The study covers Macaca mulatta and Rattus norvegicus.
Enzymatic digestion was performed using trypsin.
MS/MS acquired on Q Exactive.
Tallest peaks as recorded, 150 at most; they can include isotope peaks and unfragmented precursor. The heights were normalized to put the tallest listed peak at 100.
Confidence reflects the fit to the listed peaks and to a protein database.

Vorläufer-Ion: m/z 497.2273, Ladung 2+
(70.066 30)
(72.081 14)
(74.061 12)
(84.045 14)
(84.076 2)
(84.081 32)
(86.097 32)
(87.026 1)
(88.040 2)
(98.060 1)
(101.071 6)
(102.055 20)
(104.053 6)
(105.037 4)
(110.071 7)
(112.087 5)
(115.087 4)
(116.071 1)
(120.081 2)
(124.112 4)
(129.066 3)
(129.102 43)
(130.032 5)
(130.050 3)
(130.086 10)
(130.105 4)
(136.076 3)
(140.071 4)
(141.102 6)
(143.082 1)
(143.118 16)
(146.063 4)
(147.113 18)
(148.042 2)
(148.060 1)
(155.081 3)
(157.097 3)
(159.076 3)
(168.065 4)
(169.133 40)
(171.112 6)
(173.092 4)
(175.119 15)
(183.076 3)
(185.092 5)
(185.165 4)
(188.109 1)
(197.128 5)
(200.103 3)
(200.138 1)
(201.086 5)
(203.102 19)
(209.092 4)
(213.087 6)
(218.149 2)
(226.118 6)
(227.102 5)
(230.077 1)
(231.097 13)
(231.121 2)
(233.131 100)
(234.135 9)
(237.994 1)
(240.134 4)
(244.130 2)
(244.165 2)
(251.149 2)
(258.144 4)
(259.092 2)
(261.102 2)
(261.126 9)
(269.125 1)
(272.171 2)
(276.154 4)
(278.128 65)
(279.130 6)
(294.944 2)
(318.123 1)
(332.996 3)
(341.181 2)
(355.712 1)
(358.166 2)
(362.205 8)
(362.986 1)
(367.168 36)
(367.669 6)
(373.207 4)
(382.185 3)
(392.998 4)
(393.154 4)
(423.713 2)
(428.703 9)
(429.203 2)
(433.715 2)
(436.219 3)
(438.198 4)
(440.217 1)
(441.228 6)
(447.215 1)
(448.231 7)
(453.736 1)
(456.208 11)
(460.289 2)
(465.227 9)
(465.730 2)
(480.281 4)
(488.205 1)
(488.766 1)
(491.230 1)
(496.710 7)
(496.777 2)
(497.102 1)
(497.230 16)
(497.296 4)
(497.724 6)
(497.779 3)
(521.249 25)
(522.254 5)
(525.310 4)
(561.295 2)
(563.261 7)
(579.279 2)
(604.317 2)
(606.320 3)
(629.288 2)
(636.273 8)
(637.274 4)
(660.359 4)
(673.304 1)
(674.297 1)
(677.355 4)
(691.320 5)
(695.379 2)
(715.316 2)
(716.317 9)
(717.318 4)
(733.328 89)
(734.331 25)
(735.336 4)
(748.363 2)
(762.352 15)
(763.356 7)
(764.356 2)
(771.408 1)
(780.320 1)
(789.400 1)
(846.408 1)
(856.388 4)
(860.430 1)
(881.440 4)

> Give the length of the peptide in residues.
The peptide is 8 residues long.

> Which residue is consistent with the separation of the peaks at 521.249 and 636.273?
Spacing 115.024 -> aspartate (D), residue mass 115.027.

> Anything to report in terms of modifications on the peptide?
Yes, the peptide bears oxidation on M1.

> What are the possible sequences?
- M[Oxidation]LPDKDCR - 0.99

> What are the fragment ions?
70.07,immonium P
84.08,immonium K-NH3
86.10,immonium L/I
88.04,immonium D
104.05,immonium M
112.09,immonium R-NH3
175.12,y1
185.09,PD-CO internal
197.13,b2-CH4SO
213.09,PD internal
233.13,a2
234.14,a2 13C
244.13,DK internal
261.10,y2-NH3
261.13,b2
278.13,y2
279.13,y2 13C
341.18,PDK internal
358.17,y6-H2O^2
367.17,y6^2
367.67,y6^2 13C
393.15,y3
423.71,y7^2
456.21,PDKD internal
465.23,prec-CH4SO^2
465.73,prec-CH4SO^2 13C
497.23,prec^2
521.25,y4
522.25,y4 13C
636.27,y5
637.27,y5 13C
715.32,y6-H2O
733.33,y6
734.33,y6 13C
735.34,y6 13C2
846.41,y7

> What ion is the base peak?
The signal at m/z 233.131 corresponds to a2, namely the first 2 residues (ML), charge 1+, minus CO.